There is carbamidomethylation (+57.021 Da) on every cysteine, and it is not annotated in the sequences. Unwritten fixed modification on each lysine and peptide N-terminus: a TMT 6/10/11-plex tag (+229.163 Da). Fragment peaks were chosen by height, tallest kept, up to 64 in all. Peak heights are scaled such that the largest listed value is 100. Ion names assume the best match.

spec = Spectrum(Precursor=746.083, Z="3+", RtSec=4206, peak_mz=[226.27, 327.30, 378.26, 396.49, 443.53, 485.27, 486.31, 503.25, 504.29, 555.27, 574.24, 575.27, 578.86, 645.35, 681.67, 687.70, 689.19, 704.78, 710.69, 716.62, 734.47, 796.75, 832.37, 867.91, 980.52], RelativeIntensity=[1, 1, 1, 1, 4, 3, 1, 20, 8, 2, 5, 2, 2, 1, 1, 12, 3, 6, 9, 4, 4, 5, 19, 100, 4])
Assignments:
443.53: b5(2+)
485.27: y5-18
486.31: y5-18 isotope
503.25: y5
504.29: y5 isotope
574.24: y6
575.27: y6 isotope
645.35: y7
689.19: b10(2+)
832.37: b13(2+)
867.91: b14(2+)
980.52: b16(2+)
Candidate sequences:
  KGVAAPPPAESQAAPQTSA (90%)
Matched intensity: 78%
Backbone bonds with an ion: 6 of 18
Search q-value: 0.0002
From protein: Methyltransferase type 11 domain-containing protein (PAPYR_6439, A0ABQ8UF84)
Species: Paratrimastix pyriformis

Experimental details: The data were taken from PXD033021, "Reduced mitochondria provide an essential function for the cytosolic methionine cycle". Sample: Paratrimastix pyriformis. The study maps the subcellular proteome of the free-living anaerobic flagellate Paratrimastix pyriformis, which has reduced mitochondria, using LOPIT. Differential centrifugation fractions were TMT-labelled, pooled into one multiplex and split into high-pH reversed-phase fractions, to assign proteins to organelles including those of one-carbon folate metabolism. Experimental condition: material: cells; tmt channels: differential centrifugation subcellular fractions (LOPIT). Digestion protease: trypsin. Instrument: Orbitrap Fusion, CID. Expect fragment mass errors of up to 0.5 m/z.